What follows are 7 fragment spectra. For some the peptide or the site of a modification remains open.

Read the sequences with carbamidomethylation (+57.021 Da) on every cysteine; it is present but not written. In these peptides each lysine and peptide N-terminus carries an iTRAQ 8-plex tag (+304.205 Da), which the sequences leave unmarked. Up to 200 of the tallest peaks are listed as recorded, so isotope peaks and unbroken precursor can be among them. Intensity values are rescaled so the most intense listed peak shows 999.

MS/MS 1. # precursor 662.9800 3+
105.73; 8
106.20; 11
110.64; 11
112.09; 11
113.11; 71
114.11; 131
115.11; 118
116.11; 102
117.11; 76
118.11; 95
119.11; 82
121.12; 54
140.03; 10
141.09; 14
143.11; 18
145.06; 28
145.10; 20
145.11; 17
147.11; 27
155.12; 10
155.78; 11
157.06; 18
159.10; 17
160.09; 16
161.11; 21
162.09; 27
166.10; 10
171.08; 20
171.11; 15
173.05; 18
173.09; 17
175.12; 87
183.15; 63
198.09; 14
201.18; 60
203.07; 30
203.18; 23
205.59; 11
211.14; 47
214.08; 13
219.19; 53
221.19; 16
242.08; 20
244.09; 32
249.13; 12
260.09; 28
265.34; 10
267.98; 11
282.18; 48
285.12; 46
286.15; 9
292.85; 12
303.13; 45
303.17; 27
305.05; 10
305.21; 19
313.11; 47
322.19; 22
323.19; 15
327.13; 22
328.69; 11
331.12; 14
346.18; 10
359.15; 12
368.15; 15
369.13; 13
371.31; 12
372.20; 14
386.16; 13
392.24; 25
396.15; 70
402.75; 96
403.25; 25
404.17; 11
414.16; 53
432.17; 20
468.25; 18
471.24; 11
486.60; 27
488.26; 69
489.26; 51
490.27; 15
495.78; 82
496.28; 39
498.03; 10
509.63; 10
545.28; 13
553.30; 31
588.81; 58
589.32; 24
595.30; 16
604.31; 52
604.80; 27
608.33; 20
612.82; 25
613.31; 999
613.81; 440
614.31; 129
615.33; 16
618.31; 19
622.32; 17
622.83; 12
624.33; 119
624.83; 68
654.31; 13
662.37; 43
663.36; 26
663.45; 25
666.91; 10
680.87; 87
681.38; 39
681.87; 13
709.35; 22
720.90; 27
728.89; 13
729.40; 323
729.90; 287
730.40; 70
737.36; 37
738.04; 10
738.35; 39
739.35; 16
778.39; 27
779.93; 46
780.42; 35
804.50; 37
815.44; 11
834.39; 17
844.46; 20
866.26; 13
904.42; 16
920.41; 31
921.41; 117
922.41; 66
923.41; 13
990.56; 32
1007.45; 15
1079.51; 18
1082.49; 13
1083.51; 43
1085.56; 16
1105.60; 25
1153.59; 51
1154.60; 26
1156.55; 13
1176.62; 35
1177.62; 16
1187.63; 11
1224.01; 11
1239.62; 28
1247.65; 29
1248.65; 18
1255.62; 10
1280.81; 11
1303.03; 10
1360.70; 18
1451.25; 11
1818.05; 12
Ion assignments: no ion series assigned
Sequence: not identified

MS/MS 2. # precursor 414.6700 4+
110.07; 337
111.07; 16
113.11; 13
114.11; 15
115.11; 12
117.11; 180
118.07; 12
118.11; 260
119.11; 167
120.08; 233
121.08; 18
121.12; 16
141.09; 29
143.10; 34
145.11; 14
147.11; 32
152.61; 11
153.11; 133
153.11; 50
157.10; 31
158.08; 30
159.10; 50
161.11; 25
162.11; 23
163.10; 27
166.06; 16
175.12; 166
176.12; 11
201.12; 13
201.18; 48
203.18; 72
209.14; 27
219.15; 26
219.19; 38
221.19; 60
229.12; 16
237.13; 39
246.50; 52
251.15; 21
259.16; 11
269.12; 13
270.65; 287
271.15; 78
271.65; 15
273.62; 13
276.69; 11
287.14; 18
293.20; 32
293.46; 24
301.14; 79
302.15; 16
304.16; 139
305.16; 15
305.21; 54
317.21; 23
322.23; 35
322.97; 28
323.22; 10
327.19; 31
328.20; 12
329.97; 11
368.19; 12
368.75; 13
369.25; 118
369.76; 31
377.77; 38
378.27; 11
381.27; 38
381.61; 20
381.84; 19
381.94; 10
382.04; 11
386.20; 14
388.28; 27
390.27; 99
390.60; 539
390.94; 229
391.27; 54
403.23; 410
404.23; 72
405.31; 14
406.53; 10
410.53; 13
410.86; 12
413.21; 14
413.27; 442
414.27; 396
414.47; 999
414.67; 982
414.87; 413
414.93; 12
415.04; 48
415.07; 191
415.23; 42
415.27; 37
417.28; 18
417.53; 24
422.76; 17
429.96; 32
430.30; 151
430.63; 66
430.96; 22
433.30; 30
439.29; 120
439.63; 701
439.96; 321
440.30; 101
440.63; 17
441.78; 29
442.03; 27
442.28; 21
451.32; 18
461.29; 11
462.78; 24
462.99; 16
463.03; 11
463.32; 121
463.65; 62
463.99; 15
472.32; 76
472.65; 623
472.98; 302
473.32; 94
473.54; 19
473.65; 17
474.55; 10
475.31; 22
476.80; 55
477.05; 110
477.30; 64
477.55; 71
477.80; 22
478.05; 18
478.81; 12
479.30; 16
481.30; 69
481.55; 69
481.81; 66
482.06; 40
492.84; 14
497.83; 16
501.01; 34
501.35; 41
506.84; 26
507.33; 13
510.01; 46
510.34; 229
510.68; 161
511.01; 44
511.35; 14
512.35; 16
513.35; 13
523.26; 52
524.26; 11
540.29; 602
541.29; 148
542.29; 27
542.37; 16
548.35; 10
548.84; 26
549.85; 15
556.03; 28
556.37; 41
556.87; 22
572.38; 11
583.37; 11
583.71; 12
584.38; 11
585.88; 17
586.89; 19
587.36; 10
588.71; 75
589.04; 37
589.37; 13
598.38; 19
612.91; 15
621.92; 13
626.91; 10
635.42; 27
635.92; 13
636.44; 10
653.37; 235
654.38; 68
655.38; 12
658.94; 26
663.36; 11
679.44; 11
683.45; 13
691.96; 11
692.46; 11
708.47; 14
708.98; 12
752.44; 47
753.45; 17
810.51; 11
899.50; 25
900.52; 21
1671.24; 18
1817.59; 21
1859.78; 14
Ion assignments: no ion series assigned
Sequence: no reliable match

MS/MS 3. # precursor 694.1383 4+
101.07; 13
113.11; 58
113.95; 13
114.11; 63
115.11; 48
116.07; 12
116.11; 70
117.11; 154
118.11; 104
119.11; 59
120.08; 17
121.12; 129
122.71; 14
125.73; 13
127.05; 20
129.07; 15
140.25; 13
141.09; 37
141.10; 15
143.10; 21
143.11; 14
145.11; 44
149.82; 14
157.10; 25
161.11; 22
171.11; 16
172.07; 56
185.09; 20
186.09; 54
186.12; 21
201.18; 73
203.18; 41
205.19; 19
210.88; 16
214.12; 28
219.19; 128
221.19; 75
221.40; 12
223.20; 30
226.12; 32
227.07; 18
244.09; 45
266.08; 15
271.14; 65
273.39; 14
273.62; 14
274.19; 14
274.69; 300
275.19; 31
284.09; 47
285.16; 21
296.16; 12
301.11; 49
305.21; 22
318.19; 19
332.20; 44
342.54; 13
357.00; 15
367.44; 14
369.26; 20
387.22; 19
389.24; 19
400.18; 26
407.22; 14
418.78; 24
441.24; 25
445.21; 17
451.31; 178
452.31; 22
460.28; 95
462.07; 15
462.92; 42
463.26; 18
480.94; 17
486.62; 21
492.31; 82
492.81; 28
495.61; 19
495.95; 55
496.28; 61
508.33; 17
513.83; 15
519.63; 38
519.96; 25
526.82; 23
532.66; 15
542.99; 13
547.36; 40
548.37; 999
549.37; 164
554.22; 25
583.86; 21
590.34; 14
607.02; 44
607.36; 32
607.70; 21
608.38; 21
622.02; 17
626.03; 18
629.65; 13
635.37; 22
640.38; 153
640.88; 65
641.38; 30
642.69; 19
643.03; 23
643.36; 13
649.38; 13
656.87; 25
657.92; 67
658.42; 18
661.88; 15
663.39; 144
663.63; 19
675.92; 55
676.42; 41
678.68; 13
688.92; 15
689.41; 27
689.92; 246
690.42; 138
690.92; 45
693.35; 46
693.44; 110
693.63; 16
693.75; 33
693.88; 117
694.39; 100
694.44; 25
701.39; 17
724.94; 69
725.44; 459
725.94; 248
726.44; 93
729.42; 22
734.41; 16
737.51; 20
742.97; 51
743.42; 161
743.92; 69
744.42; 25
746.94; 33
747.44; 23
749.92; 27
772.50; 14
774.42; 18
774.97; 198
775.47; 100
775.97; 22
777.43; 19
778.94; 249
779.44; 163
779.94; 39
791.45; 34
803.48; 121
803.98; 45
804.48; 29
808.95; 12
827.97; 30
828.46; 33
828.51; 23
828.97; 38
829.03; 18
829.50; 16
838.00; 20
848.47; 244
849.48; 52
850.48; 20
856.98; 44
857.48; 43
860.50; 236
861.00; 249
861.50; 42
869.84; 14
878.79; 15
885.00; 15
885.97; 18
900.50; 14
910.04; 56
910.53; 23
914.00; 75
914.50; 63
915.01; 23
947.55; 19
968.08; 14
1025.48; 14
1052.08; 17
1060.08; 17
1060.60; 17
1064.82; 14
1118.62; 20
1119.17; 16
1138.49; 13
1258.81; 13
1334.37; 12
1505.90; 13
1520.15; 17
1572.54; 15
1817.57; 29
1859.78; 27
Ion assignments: y2 at 548.37, y10++ at 725.44, y2++ at 274.69, y9++ at 689.92, y11++ or b16+++ at 774.97, y1 at 451.31, y2 M+1 at 549.37, y8++ at 640.38, y4 at 803.48, y9+++ at 460.28, y10-H3PO4++ at 676.42, b9++ at 747.44, y1 M+1 at 452.31
Sequence: KSMVAVVAVGS(+79.97)AT(+79.97)RVPK with an M+1 precursor - almost certain
Matched intensity: 28%

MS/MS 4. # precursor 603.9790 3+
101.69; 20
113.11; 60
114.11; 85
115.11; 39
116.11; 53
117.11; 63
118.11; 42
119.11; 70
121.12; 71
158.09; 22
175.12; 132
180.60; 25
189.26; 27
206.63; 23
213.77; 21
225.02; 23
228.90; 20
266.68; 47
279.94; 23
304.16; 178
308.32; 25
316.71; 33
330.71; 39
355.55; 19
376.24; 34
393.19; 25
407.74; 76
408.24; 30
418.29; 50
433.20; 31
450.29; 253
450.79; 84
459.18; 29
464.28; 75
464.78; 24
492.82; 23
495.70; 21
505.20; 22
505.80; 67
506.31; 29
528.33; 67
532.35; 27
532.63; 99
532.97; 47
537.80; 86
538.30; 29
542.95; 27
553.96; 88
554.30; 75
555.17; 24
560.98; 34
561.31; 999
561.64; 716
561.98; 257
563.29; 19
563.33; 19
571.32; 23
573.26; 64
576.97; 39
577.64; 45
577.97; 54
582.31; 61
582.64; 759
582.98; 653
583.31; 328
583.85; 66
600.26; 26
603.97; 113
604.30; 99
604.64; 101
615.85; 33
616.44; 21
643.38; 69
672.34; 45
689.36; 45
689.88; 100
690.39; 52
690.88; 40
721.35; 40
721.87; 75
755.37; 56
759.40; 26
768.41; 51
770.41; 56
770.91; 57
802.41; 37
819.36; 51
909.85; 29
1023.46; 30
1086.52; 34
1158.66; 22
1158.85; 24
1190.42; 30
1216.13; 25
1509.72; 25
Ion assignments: no ion series assigned
Sequence: no confident match

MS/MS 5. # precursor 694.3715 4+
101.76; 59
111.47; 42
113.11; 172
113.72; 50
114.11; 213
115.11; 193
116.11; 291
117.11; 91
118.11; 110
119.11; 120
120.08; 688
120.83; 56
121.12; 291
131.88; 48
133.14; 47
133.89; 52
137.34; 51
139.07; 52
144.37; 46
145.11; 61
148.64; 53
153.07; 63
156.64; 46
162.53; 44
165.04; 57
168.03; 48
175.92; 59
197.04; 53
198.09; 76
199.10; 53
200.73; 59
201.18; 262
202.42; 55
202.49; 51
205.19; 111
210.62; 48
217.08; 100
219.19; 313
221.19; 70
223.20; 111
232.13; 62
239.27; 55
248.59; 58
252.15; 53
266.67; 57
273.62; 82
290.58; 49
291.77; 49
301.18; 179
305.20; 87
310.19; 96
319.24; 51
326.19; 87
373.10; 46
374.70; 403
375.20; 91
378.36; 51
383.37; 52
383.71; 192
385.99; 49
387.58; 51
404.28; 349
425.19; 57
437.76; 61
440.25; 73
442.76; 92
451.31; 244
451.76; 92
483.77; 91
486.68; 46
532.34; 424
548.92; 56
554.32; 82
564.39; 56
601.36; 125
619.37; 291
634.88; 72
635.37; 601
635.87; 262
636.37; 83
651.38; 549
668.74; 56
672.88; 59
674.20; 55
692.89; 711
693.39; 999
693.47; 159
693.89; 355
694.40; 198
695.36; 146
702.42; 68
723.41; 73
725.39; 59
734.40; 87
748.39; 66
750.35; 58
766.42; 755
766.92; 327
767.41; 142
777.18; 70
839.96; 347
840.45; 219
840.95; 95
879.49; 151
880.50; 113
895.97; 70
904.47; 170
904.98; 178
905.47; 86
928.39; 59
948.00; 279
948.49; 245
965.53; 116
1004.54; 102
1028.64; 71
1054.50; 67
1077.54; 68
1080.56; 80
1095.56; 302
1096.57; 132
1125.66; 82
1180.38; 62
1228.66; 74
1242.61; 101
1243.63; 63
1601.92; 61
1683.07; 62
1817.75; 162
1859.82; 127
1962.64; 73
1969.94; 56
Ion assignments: no ion series assigned
Sequence: no confident match

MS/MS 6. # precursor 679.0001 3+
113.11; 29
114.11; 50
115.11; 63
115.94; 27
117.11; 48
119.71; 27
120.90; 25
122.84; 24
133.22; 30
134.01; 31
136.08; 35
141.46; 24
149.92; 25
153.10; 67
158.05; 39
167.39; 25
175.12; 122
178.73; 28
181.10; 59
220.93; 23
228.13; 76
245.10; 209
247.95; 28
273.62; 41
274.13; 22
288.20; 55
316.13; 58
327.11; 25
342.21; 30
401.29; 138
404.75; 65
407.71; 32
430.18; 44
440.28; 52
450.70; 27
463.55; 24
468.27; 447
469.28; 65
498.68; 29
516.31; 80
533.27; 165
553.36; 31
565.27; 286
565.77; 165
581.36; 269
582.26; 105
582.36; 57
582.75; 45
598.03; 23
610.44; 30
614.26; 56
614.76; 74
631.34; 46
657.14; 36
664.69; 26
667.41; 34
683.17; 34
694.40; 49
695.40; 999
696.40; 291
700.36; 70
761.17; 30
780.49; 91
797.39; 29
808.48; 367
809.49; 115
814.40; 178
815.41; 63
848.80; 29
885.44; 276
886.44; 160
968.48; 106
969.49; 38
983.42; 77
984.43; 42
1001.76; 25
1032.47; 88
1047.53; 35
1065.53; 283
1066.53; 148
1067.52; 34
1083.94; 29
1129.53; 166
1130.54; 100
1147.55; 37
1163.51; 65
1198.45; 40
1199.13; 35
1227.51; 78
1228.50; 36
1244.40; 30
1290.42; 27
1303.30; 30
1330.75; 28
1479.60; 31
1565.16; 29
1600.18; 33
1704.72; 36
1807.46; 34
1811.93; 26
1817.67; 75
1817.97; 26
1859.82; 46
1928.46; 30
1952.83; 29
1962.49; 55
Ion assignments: y5 at 695.40, y6 at 808.48, y5 M+1 at 696.40, b8-H3PO4 at 1129.53, b8-H3PO4++ at 565.77, y3 at 401.29, y1 at 175.12, y4 at 582.26, b8-H3PO4 M+1 at 1130.54, b8 at 1227.51, a3 at 700.36, y6++ at 404.75, b8++ at 614.26, y2 at 288.20, y1-NH3 at 158.05, b8 M+1 at 1228.50, a4 at 797.39
Sequence: LET(+79.97)PTADDLP(+15.99)T(+79.97)LLR - about even / LETPT(+79.97)ADDLP(+15.99)T(+79.97)LLR - about even

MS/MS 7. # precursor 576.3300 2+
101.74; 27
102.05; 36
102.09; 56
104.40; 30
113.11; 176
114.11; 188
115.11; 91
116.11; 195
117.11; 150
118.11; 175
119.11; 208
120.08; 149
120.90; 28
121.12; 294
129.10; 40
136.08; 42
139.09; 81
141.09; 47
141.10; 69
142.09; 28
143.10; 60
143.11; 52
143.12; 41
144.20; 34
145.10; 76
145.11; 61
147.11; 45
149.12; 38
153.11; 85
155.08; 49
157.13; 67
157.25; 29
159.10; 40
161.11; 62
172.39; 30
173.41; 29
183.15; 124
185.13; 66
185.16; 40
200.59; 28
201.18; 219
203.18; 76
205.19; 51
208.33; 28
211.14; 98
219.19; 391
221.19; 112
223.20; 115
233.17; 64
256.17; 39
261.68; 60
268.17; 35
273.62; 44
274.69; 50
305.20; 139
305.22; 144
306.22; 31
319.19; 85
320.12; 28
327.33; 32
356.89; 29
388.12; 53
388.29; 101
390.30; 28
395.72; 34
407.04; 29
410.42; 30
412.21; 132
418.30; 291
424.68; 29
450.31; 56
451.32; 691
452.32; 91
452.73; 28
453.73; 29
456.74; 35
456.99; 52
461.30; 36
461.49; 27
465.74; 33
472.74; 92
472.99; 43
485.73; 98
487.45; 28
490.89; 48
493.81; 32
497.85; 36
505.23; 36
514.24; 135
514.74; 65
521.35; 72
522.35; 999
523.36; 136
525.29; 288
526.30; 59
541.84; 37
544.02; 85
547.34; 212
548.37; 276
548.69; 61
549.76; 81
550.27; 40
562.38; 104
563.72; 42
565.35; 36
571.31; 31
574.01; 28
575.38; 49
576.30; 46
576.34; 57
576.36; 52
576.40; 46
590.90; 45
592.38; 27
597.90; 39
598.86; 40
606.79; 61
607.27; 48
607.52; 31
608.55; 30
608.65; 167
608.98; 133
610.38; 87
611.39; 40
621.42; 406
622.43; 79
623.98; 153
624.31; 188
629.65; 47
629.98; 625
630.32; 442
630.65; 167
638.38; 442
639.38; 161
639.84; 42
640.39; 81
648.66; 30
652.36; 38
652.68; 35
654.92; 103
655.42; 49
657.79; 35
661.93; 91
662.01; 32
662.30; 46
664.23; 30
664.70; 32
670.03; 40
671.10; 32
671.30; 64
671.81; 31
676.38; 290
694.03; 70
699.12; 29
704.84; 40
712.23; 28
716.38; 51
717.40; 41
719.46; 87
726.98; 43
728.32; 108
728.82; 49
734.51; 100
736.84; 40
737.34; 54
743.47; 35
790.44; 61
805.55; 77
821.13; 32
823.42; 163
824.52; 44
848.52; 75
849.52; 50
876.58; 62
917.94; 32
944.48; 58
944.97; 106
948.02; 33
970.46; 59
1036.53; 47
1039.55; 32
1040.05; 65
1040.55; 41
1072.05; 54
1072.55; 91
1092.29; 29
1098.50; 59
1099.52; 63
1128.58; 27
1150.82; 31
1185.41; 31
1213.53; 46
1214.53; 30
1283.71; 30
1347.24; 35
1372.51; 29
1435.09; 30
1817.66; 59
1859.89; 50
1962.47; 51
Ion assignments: y5 at 522.35, y4 at 451.32, b3 at 630.32, y6 at 621.42, b1 at 418.30, y5 M+1 at 523.36, y7 at 734.51, y4 M+1 at 452.32, y6 M+1 at 622.43, y7-H2O at 716.38
Sequence: LLVAPM(+15.99)ST - more likely than not / LLVAP(+15.99)MST - less likely

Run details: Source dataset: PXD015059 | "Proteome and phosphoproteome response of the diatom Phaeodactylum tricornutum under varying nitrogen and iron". The sample material stems from Phaeodactylum tricornutum. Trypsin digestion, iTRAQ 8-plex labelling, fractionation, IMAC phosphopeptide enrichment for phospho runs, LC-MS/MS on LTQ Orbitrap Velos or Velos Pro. Acquisition instrument: LTQ Orbitrap Velos. Low-resolution MS/MS; allow 0.5 m/z on fragment masses.